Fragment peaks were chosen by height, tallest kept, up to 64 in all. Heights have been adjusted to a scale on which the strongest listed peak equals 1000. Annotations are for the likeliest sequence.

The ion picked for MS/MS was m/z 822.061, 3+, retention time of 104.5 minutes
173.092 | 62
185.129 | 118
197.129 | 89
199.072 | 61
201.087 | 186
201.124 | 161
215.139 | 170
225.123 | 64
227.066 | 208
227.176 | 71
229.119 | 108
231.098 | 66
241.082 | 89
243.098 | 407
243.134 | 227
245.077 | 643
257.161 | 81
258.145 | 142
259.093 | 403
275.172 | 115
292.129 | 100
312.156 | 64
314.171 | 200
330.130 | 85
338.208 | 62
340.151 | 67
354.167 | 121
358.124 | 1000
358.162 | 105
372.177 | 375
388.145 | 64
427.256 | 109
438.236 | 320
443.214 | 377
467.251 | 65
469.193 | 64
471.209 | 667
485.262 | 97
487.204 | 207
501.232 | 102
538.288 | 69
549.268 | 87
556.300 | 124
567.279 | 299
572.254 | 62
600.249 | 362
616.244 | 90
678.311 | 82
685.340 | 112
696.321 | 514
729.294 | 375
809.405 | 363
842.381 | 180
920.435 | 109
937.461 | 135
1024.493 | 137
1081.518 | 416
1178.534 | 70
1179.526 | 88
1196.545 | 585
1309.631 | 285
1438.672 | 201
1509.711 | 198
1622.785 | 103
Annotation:
y2 +QK: 275.172
y3 +Y: 438.236
y4 +E: 567.279
y5 +E: 696.321
y6 +I: 809.405
y7 +Q: 937.461
y8 +S: 1024.493
y9 +G: 1081.518
y10 +D: 1196.545
y11 +I: 1309.631
y12 +E: 1438.672
y13 +A: 1509.711
y14 +L: 1622.785
b2 +(ac)-AE: 243.098
b3 +D: 358.124
b4 +I: 471.209
b5 +E: 600.249
b6 +E: 729.294
b7 +I: 842.381
y2-H2O: 257.161
y2-NH3: 258.145
y4-H2O: 549.268
y5-H2O: 678.311
y5-NH3++: 340.151
y7-NH3: 920.435
y10-H2O: 1178.534
y10-NH3: 1179.526
a3: 330.130
a4: 443.214
a5: 572.254
int(AE-CO): 173.092
int(LA): 185.129
int(AE): 201.087
int(DI-CO): 201.124
int(IE-CO): 215.139
int(IE-H2O): 225.123
int(ED-H2O): 227.066
int(IL): 227.176
int(DI): 229.119
int(EE-CO): 231.098
int(EE-H2O): 241.082
int(IE): 243.134
int(ED): 245.077
int(EE): 259.093
int(YQ): 292.129
int(LAE): 314.171
int(IEE-H2O): 354.167
int(EDI): 358.162
int(IEE): 372.177
int(DGSQ): 388.145
int(EILA): 427.256
int(IEEI): 485.262
int(EDIE): 487.204
Likeliest peptide: (ac)-AEDIEEILAEIDGSQIEEYQK
Probability: 99%
Monoisotopic mass: 2463.1541 Da
Explained intensity: 93%
Bond coverage: 18 of 20
Order taken from the database: A1-E2, Q20-K21

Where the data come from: Digest: trypsin. Note that fragmentation was by HCD.